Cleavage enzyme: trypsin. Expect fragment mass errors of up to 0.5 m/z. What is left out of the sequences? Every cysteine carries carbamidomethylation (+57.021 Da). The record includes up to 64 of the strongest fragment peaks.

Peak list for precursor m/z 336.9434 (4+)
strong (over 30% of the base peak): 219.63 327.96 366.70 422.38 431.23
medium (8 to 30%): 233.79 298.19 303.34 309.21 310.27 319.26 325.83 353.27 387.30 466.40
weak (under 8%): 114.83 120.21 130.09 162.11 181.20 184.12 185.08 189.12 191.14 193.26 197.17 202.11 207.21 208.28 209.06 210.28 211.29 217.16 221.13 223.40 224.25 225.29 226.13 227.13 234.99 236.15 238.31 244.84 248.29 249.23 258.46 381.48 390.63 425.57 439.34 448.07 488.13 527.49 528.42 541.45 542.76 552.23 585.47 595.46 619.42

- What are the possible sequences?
  EKIIEIYHATK, secure

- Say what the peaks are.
  431.23 = y7 2+, 366.70 = y6 2+ or b9 3+, 422.38 = y7-H2O 2+, 298.19 = b5-H2O 2+, 319.26 = y3, 466.40 = b4-H2O, 310.27 = y5 2+, 353.27 = b3-H2O, 325.83 = y8 3+

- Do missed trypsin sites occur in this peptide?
  Missed after K2; count 1.

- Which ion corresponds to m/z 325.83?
  m/z 325.83 is y8 3+: the last 8 residues (IEIYHATK), charge 3+.

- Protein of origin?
  5-methyltetrahydrofolate-homocysteine methyltransferase (metH, A0A0H3KAS5), residues 502 to 512.

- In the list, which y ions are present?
  y3, y5, y7 and y8.